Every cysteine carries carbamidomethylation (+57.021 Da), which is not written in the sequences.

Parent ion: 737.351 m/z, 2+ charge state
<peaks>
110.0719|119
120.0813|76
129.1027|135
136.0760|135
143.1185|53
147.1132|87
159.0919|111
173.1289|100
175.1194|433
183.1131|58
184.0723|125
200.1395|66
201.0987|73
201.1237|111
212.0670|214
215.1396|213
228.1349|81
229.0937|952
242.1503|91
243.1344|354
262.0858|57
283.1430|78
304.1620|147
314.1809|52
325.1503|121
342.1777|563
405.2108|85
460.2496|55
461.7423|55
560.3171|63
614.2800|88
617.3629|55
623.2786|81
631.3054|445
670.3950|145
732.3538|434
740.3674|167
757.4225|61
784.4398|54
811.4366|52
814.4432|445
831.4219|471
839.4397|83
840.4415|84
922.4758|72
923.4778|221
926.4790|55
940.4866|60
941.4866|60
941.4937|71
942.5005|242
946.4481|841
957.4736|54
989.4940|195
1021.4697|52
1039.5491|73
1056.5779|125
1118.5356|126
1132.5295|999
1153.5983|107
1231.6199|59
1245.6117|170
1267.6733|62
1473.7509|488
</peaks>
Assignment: NNLWDVTPETER
ID confidence: 99%
Mods: none | Elemental formula: C63H96N18O23 | Intensity explained: 57% | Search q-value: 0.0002 | Protein match: ATPase AAA-type core domain-containing protein (SRIMR7_20865, A0ABY3Z2W4) | Taxon: Streptomyces rimosus | Neutral mass: 1472.687 Da | Order taken from the database: P8-E9
Peak annotations: 1132.53 y9; 229.09 b2; 946.45 y8; 342.18 b3; 831.42 y7; 631.31 y5; 732.35 y6; 175.12 y1; 212.07 b2-NH3; 1245.61 y10; 304.16 y2; 325.15 b3-NH3; 159.09 imm W; 201.12 int. VT; 173.13 int. VT-CO; 614.28 y5-NH3; 405.21 y3; 228.13 int. NL; 201.10 a2; 200.14 int. NL-CO; 183.11 int. VT-H2O; 314.18 a3

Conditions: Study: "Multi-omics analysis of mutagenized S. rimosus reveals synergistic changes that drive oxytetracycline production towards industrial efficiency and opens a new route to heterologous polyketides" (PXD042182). Biological source: Streptomyces rimosus subsp. rimosus. Conditions of this sample: material: cells. Digestion enzyme: trypsin. For these measurements the instrument was Q Exactive HF. Multiply charged fragments may be listed at their singly charged m/z, since the data were charge-deconvoluted.